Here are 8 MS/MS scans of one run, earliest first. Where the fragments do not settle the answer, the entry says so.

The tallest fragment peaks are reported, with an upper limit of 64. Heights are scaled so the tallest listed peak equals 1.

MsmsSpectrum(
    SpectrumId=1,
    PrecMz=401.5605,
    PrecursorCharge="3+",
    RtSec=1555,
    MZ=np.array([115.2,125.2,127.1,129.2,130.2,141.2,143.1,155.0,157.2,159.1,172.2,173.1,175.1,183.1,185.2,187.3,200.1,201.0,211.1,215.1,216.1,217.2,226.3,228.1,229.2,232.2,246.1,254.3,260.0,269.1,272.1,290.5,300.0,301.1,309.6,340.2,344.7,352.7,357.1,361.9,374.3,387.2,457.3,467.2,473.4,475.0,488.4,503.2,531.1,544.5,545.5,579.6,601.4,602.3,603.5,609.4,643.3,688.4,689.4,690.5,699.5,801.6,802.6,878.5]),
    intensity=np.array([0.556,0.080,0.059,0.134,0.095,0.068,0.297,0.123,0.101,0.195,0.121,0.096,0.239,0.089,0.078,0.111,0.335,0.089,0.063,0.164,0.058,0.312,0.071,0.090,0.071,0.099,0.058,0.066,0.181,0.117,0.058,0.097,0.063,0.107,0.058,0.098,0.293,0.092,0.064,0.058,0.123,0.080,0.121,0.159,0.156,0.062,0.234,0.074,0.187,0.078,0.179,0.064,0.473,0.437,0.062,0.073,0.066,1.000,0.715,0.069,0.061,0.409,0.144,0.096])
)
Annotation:
y1 +R	175.1
y3 +AK	374.3
y4 +V	473.4
y5 +A	544.5
y6 +G	601.4
y6²⁺	301.1
y7 +S	688.4
y7²⁺	344.7
y8 +L	801.6
y9²⁺ +M	467.2
y11²⁺ +GA	531.1
b2 +AA	143.1
b3 +G	200.1
y1-H2O	157.2
b2-H2O	125.2
a2	115.2
a3	172.2
y8+i	802.6
Call: AAGAMLSGAVAKR
Conf.: 99%
Alternatives: n/a
Monoisotopic mass: 1201.6601 Da; Backbone bonds with an ion: 10 of 12; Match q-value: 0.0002; Order not fixed by the main ion series: A11-K12

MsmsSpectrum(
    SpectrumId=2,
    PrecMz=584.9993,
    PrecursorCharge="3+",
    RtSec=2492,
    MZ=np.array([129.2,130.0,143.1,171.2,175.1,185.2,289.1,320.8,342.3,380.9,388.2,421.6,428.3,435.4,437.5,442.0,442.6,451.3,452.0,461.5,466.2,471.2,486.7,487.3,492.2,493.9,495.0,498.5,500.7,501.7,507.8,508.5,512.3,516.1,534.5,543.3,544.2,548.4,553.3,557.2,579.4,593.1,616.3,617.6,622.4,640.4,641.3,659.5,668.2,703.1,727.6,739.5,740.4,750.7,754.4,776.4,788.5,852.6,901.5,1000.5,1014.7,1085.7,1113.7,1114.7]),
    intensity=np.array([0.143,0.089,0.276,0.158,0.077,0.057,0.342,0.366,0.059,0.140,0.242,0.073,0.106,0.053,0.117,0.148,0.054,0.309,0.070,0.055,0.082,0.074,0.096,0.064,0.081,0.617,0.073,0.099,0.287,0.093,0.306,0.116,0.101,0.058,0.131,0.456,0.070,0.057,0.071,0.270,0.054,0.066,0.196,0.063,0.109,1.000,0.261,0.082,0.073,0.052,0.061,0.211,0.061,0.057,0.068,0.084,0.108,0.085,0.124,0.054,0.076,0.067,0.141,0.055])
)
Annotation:
y5	543.3
y6 +P	640.4
y6²⁺	320.8
y7 +V	739.5
y8 +L	852.6
y13²⁺	754.4
b6	659.5
b7 +E	788.5
b8 +L	901.5
b8²⁺	451.3
b9 +L	1014.7
b9²⁺	507.8
b10 +V	1113.7
b10²⁺	557.2
y1-H2O	129.2
y4-H2O	428.3
y6-H2O	622.4
b5-H2O	512.3
b13-H2O²⁺	703.1
y5+i	544.2
y7+i	740.4
b10+i	1114.7
Call: SGTRKEELLVPPDALK
Conf.: 90%
Alternatives: n/a
Monoisotopic mass: 1751.9781 Da; Backbone bonds with an ion: 7 of 15; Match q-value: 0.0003; Order not fixed by the main ion series: S1-T3, R4-E6, P12-K16

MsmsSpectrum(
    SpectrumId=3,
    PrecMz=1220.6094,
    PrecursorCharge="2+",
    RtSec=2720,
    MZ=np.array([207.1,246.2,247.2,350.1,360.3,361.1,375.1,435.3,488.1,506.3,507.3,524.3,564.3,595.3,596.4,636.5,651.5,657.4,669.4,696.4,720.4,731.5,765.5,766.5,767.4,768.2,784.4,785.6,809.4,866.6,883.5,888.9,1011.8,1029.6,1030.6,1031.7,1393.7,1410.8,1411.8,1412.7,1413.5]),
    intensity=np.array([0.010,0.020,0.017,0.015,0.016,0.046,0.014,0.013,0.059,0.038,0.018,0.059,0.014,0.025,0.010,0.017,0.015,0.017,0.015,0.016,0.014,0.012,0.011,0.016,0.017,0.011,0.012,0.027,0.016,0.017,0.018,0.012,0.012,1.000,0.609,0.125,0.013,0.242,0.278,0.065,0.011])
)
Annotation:
y12	1411.8
b10	1029.6
b14	1410.8
y12+i	1412.7
Call: EAGGVVC(+57.02)DLQGRPAVYNRPEPR
Conf.: 60%
Alternatives: n/a

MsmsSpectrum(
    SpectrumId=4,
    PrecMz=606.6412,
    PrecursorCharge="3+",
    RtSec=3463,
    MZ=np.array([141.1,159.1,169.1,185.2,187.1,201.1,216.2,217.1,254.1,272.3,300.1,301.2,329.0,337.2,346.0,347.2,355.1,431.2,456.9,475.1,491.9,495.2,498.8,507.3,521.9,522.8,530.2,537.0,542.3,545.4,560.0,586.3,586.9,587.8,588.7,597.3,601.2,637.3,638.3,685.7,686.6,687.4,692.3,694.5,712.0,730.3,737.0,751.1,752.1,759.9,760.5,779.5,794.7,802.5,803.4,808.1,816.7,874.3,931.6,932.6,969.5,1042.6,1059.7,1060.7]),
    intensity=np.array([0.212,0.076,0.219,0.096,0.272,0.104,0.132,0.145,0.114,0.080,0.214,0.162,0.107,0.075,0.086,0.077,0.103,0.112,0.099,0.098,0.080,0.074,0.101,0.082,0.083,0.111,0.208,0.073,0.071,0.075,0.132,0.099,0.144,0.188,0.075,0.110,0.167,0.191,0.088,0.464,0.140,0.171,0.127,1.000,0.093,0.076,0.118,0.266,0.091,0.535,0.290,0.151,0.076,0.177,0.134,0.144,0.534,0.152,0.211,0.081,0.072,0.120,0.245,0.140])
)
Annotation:
y6	687.4
y7 +D	802.5
y8 +E	931.6
y9 +Q	1059.7
y9²⁺	530.2
y10²⁺ +I	586.9
y11²⁺ +T	637.3
y12²⁺ +N	694.5
y13²⁺ +M	759.9
y13³⁺	507.3
y14²⁺ +L	816.7
y15²⁺ +D	874.3
b2 +AD	187.1
b4 +LM	431.2
b5 +N	545.4
b13²⁺	737.0
y9-NH3	1042.6
y12-H2O²⁺	685.7
y13-H2O²⁺	751.1
b2-H2O	169.1
a2	159.1
a3	272.3
y8+i	932.6
y9+i	1060.7
Call: ADLMNTIQEDVNKQAK
Conf.: 99%
Alternatives: n/a
Monoisotopic mass: 1816.8989 Da; Backbone bonds with an ion: 11 of 15; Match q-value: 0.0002; Order not fixed by the main ion series: V11-K13, Q14-K16

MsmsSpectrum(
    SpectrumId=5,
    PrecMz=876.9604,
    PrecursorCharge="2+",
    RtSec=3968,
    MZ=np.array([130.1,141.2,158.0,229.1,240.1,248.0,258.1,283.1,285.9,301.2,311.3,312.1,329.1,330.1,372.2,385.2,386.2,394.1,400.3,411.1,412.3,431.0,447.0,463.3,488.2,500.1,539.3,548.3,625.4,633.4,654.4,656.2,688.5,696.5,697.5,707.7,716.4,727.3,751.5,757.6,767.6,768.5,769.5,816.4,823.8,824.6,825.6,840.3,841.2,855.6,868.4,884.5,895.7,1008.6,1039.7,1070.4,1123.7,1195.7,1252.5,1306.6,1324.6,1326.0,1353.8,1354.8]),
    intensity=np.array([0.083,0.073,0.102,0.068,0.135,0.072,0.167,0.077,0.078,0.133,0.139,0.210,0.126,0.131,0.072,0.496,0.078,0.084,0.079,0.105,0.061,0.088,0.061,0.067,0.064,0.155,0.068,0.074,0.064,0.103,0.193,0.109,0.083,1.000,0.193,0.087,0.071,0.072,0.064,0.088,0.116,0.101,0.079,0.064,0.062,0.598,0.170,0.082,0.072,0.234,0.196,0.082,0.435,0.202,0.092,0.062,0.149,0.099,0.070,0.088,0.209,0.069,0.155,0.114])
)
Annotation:
y3 +PLR	385.2
y4 +D	500.1
y6 +PV	696.5
y7 +A	767.6
y8 +G	824.6
y9 +A	895.7
y10 +L	1008.6
y11 +D	1123.7
y12 +E	1252.5
y13 +T	1353.8
b3 +ASV	258.1
b4 +A	329.1
b5 +A	400.3
y1-NH3	158.0
b2-H2O	141.2
b3-H2O	240.1
b4-H2O	311.3
b8-H2O	727.3
a4	301.2
a5	372.2
y3+i	386.2
y6+i	697.5
y8+i	825.6
y13+i	1354.8
Call: ASVAATEDLAGAPVDPLR
Conf.: 99%
Alternatives: n/a
Monoisotopic mass: 1751.9054 Da; Backbone bonds with an ion: 12 of 17; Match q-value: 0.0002; Order not fixed by the main ion series: A1-V3, P13-V14, P16-R18

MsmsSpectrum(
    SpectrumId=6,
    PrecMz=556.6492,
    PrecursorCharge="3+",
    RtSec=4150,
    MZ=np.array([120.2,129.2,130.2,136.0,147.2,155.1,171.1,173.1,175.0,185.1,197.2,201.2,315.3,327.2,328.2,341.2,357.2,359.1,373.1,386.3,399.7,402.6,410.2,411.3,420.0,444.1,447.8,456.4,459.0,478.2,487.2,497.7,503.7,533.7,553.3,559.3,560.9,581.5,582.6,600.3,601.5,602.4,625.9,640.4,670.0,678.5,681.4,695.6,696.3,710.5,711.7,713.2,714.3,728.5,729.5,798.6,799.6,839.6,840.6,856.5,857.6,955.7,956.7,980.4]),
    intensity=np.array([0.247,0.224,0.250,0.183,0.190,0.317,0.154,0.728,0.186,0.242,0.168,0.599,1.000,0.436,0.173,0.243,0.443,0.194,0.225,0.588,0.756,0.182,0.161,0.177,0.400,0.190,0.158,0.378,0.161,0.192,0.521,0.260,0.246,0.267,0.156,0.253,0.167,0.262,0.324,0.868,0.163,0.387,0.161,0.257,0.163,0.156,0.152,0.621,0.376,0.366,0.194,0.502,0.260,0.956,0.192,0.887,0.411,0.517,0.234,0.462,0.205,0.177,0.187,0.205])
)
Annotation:
y1 +K	147.2
y3 +PA	315.3
y4 +A	386.3
y5 +T	487.2
y8 +GAL	728.5
y9 +Q	856.5
y10 +V	955.7
y10²⁺	478.2
b2 +LG	171.1
b7-NH3	696.3
b12-H2O²⁺	582.6
y6 or b6	600.3
y8+i	729.5
y9+i	857.6
Call: LGDTVNLVQGALTAPAK
Conf.: 99%
Alternatives: n/a
Monoisotopic mass: 1666.9254 Da; Backbone bonds with an ion: 8 of 16; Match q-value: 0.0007; Order not fixed by the main ion series: L1-G2, D3-L7, G10-L12, P15-A16

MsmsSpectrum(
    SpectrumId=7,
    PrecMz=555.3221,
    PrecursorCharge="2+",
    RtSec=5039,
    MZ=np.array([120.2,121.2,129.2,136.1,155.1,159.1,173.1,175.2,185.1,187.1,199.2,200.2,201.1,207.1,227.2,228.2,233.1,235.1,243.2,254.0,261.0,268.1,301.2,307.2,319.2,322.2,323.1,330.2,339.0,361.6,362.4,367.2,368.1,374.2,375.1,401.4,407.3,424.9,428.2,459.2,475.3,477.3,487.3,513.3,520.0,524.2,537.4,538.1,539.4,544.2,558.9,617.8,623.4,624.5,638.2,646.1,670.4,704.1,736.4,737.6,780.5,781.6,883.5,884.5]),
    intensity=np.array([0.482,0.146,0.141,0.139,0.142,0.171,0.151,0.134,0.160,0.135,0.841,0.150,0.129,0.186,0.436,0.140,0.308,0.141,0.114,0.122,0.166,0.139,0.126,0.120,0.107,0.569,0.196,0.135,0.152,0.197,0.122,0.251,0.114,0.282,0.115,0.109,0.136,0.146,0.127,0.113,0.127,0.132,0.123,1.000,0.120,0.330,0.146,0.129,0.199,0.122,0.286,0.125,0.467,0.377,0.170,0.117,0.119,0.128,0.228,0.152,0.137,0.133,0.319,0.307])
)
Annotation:
y1 +R	175.2
y2 +F	322.2
y4 +SD	524.2
y5 +V	623.4
y6 +L	736.4
y7 +F	883.5
b2 +LI	227.2
b3 +F	374.2
b4 +L	487.3
a2	199.2
Imm-F	120.2
Call: LIFLVSDFR
Conf.: 99%
Alternatives: n/a
Monoisotopic mass: 1108.6281 Da; Backbone bonds with an ion: 6 of 8; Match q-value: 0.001; Order not fixed by the main ion series: S6-D7

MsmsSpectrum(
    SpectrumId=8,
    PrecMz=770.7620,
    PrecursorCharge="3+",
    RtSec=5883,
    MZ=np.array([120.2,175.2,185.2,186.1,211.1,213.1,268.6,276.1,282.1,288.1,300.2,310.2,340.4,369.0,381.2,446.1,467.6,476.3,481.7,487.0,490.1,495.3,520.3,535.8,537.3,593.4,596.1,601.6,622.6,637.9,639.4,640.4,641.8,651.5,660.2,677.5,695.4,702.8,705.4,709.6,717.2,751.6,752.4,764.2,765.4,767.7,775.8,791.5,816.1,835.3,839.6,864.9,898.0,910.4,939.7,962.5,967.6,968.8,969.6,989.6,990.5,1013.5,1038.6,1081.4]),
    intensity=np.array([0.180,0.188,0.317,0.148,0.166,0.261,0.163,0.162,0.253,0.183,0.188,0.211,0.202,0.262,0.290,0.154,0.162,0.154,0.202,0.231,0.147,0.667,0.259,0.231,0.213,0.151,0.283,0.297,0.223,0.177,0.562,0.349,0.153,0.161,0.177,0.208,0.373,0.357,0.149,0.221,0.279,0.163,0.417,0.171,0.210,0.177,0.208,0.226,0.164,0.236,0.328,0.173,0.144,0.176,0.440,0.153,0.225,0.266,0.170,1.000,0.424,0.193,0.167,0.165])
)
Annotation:
y1 +R	175.2
y2 +T	276.1
y4 +TV	476.3
y5 +Y	639.4
y6 +I	752.4
y8 +AS	910.4
y9 +G	967.6
y10 +A	1038.6
b2 +VL	213.1
b3 +S	300.2
b12²⁺	601.6
b20²⁺	968.8
b3-H2O	282.1
b4-H2O	381.2
a2	185.2
y7 or y17²⁺	839.6
Imm-F	120.2
Call: VLSVFSTVASPIAAGASIYTVTR
Conf.: 99%
Alternatives: n/a
Monoisotopic mass: 2309.2631 Da; Backbone bonds with an ion: 12 of 22; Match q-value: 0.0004; Order not fixed by the main ion series: V1-L2, V4-I12, A16-S17

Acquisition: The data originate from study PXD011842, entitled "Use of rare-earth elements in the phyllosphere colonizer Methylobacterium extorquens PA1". This one is from Methylorubrum extorquens PA1. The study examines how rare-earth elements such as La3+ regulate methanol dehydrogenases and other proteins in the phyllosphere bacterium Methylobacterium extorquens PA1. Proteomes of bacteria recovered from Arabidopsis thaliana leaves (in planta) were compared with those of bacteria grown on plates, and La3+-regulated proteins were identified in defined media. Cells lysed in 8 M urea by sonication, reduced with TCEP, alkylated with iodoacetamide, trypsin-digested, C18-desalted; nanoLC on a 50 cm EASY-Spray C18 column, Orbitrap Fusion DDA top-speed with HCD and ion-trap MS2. Experimental condition: strain: PA1; material: bacterial cells. Digestion: trypsin. The measurements used Orbitrap Fusion as the mass spectrometer and HCD for fragmentation. Fragment masses are of low resolution, good to about 0.5 m/z.